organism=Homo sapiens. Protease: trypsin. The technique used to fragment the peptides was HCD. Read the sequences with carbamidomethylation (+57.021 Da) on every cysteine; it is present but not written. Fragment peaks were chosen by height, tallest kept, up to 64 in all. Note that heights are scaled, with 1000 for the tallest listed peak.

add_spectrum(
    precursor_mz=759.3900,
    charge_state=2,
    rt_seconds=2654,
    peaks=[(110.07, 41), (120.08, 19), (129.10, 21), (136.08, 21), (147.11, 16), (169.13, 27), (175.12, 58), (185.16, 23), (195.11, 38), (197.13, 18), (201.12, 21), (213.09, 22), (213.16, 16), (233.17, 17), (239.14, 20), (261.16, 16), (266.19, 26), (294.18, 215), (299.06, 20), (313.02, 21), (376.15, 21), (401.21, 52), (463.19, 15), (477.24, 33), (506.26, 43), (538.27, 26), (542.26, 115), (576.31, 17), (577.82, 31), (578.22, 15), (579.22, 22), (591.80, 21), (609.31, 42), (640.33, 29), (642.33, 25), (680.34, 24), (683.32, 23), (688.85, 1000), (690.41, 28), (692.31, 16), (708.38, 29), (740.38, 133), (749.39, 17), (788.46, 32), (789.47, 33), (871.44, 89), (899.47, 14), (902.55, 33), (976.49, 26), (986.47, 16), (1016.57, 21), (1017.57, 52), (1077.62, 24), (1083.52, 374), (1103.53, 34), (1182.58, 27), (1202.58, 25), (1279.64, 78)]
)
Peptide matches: {"(ac)-VPPVPDYVAHPER": 0.99}
PTMs: acetylation on the N-terminus | Chemical formula: C70H104N18O20 | Mass error: -1.3 ppm | Intensity explained: 74% | Bonds covered: 11 of 12 | Measured neutral mass: 1516.765 Da | Residues the ladder does not order: P11-E12
Peak assignments:
  175.12 y1
  401.21 y3
  538.27 y4
  609.31 y5
  708.38 y6
  871.44 y7
  986.47 y8
  1083.52 y9
  542.26 y9++
  1182.58 y10
  591.80 y10++
  1279.64 y11
  640.33 y11++
  688.85 y12++
  239.14 b2
  680.34 y12-NH3++
  169.13 int. PV-CO
  195.11 int. PP
  197.13 int. PV
  213.09 int. PD
  294.18 int. PPV
  376.15 int. PDY
  506.26 int. PPVPD
  683.32 int. PDYVAH
  110.07 H immonium
  136.08 Y immonium